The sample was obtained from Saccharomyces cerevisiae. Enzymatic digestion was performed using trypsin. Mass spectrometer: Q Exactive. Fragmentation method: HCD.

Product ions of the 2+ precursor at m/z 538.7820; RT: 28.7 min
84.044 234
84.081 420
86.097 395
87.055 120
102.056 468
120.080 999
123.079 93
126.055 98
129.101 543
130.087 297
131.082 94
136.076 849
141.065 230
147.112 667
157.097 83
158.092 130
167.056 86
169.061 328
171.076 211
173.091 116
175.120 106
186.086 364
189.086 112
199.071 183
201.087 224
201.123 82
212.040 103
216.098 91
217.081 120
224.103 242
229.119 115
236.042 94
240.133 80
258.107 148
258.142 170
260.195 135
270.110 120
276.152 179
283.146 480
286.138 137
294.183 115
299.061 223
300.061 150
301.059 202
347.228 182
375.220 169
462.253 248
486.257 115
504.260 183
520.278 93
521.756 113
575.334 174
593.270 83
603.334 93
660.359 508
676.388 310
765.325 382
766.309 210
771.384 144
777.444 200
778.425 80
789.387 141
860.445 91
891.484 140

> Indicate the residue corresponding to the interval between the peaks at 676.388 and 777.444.
Spacing 101.056 -> threonine (T), residue mass 101.048.

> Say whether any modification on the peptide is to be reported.
No, nothing to report.

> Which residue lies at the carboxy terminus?
Lysine, K.

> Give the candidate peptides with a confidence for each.
ANNTTIDTVK
Reliability: firm, 99%

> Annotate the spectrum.
84.081,imm. K-NH3
86.097,imm. L/I
87.055,imm. N
129.101,y1-H2O
130.087,y1-NH3
147.112,y1
158.092,a2
169.061,b2-NH3
186.086,b2
347.228,y3
462.253,y4
575.334,y5
676.388,y6
777.444,y7
891.484,y8